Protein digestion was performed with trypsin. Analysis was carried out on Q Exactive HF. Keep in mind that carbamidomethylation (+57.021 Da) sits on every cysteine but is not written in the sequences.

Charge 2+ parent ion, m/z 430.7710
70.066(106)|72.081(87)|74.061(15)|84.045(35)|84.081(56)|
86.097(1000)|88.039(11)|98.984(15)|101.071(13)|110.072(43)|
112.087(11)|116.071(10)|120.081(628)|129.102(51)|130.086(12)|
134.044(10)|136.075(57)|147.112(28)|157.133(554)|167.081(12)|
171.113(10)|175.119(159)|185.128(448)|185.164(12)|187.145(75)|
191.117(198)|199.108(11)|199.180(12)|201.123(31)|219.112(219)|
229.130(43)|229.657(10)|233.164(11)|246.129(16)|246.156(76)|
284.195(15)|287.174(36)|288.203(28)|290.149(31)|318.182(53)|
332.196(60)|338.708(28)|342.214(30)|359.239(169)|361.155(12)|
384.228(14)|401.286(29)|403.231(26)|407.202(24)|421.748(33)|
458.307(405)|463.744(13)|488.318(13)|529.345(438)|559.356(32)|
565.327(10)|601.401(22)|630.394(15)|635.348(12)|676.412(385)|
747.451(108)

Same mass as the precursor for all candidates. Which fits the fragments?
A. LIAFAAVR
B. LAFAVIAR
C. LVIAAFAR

B - LAFAVIAR. For the b and y ions, the match counts are 2 for A, 12 for B and 3 for C.

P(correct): 99%
Peaks accounted for:
y1: 175.119
y2: 246.156
y3: 359.239
y4: 458.307
y4++: 229.657
y5: 529.345
y6: 676.412
y6++: 338.708
y7: 747.451
b2: 185.128
b3: 332.196
b4: 403.231
y2-NH3: 229.130
y3-NH3: 342.214
a2: 157.133
internal AV: 171.113
internal AF-CO: 191.117
internal AF: 219.112
internal AVI: 284.195
internal AFA: 290.149
internal FAV: 318.182
imm V: 72.081
imm L/I: 86.097
imm R-NH3: 112.087
imm F: 120.081